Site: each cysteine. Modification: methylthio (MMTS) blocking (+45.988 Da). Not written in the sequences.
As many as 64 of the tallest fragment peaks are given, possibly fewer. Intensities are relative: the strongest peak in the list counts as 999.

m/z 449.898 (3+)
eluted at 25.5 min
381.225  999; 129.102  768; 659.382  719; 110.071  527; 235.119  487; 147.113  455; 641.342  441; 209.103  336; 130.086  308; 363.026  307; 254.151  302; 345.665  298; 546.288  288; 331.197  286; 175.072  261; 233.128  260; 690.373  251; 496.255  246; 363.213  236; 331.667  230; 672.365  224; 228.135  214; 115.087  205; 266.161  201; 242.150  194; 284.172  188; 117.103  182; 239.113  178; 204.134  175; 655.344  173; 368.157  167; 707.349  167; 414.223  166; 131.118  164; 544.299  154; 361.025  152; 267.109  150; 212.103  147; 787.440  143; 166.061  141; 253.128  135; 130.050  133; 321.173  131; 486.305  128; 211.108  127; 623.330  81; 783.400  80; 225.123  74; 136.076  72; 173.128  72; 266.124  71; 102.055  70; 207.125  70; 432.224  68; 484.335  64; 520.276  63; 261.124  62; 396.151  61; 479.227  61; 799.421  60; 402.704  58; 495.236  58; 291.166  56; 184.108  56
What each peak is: y1 = 147.113, y2 = 284.172, y3 = 381.225, y5 = 641.342, y5++ = 321.173, b3++ = 184.108, b4 = 496.255, b6 = 707.349, b7++ = 402.704, y1-H2O = 129.102, y1-NH3 = 130.086, y2-H2O = 266.161, y3-H2O = 363.213, b4-NH3 = 479.227, b6-NH3++ = 345.665, THE internal = 368.157, PYPH internal = 495.236, immonium E = 102.055, immonium H = 110.071, immonium Y = 136.076
Proposed peptides: {"KTHEPNPYPHK": 0.99}
Formula: C61H90N18O17
Calculated mass: 1346.6731 Da
Cleavages seen: 7 of 10
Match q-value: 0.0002
Protein: Lysine--tRNA ligase, cytoplasmic (KRS1, P15180)
Position in protein: 86-96
Measured neutral mass: 1346.672 Da
Order not fixed by the main ion series: K1-H3, P5-N6

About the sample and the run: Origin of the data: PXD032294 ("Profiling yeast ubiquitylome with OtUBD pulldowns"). This sample is of Saccharomyces cerevisiae origin. Recorded for this sample: material: whole cell lysate, affinity pulldown eluate; medium: YPD; time: mid-exponential phase. Digestion was done with trypsin. Instrument: Q Exactive.